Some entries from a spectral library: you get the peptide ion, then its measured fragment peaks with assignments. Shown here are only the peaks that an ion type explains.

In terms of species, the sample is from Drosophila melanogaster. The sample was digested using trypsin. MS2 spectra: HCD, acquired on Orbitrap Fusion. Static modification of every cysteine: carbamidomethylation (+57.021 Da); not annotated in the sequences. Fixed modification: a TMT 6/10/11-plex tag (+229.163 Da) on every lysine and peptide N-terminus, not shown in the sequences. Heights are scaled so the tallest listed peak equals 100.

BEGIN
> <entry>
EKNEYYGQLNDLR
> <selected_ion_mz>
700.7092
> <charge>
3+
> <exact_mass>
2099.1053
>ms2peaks
m_z 288.20 height 100 id y2
m_z 175.12 height 35 id y1
m_z 480.28 height 23 id b4²⁺
m_z 736.39 height 19 id b8²⁺ iso1
m_z 230.17 height 19 id tag ion
m_z 561.81 height 17 id b5²⁺
m_z 136.08 height 14 id imm. Y
m_z 815.44 height 12 id y7
m_z 672.36 height 11 id b7²⁺ iso1
m_z 735.89 height 11 id b8²⁺
m_z 271.18 height 9 id y2-NH3
m_z 643.85 height 9 id b6²⁺ iso1
m_z 671.86 height 9 id b7²⁺
m_z 158.09 height 9 id y1-NH3
m_z 978.50 height 9 id y8
m_z 643.35 height 8 id b6²⁺
m_z 1142.56 height 7 id y9 iso1
m_z 359.21 height 6 id b1
m_z 1141.56 height 6 id y9
m_z 415.76 height 5 id b3²⁺
m_z 959.56 height 5 id b4
m_z 331.22 height 4 id a1
m_z 186.09 height 3 id int. GQ
m_z 343.16 height 3 id int. LND
m_z 1385.65 height 3 id y11 iso1
m_z 517.27 height 3 id y4
m_z 906.96 height 3 id b11²⁺
m_z 112.09 height 3 id imm. R-NH3
m_z 1384.64 height 3 id y11
m_z 1122.62 height 3 id b5
m_z 230.08 height 3 id int. ND
m_z 349.15 height 3 id int. YGQ
END
Assignment confidence: firm

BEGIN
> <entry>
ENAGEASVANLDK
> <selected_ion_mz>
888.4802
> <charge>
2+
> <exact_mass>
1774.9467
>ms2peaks
m_z 230.17 height 100 id tag ion
m_z 376.28 height 79 id y1
m_z 359.21 height 25 id b1
m_z 730.36 height 23 id b5
m_z 473.26 height 21 id b2
m_z 789.47 height 20 id y5
m_z 331.22 height 18 id a1
m_z 491.30 height 16 id y2
m_z 801.40 height 15 id b6
m_z 880.47 height 14 id precursor-NH3²⁺ iso1
m_z 516.30 height 12 id a3
m_z 1059.54 height 12 id b9 iso1
m_z 1058.53 height 11 id b9
m_z 601.31 height 11 id b4
m_z 718.43 height 10 id y4
m_z 544.29 height 10 id b3
m_z 879.97 height 10 id precursor-NH3²⁺
m_z 1233.67 height 9 id y10 iso1
m_z 604.39 height 9 id y3
m_z 702.36 height 8 id a5
m_z 987.50 height 7 id b8
m_z 445.26 height 7 id a2
m_z 1232.66 height 6 id y10
m_z 870.42 height 6 id b7-H2O
m_z 975.56 height 4 id y7
m_z 1400.68 height 4 id b12
m_z 969.48 height 4 id b8-H2O
m_z 701.41 height 4 id y4-NH3
m_z 960.50 height 4 id a8 iso1
m_z 959.50 height 4 id a8
END
Assignment confidence: firm